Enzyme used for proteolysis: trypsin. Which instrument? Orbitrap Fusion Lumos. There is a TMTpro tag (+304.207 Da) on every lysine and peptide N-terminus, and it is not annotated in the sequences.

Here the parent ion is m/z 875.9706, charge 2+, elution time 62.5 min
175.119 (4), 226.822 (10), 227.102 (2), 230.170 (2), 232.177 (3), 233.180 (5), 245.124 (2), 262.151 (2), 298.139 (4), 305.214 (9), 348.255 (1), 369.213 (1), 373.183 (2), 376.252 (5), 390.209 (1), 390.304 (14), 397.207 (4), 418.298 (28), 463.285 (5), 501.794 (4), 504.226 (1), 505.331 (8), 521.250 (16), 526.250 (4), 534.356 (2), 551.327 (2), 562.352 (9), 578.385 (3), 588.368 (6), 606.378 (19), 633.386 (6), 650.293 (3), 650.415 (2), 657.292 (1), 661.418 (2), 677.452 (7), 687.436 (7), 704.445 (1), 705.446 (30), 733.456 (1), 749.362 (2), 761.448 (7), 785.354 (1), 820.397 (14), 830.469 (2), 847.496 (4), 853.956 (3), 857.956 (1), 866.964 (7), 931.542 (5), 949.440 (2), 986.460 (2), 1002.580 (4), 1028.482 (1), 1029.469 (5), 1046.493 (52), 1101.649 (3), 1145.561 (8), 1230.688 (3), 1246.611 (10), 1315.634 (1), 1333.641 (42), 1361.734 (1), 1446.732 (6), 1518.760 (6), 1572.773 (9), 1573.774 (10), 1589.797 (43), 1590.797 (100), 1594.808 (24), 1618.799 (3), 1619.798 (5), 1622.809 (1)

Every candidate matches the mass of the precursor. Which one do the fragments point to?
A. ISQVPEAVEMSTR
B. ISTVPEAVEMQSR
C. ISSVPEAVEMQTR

ISTVPEAVEMQSR, labeled B.

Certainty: near certain, 99%
Fragment annotation: 1046.493 [y9], 1333.641 [y12], 705.446 [b4], 418.298 [b1], 606.378 [b3], 521.250 [y4], 390.304 [a1], 820.397 [y7], 1246.611 [y11], 305.214 [whole tag], 505.331 [b2], 1145.561 [y10], 677.452 [a4], 687.436 [b4-H2O], 866.964 [precursor-H2O 2+], 588.368 [b3-H2O], 1029.469 [y9-NH3], 931.542 [b6], 298.139 [internal-PEA], 175.119 [y1], 1002.580 [b7], 526.250 [internal-PEAVE], 397.207 [internal-VPEA], 1230.688 [b9], 650.293 [y5], 578.385 [a3], 1101.649 [b8], 749.362 [y6], 373.183 [y3-NH3], 227.102 [internal-PE], 949.440 [y8], 262.151 [y2], 245.124 [y2-NH3], 390.209 [y3], 1315.634 [y12-H2O], 657.292 [internal-PEAVEM], 504.226 [y4-NH3], 1028.482 [y9-H2O], 1361.734 [b10]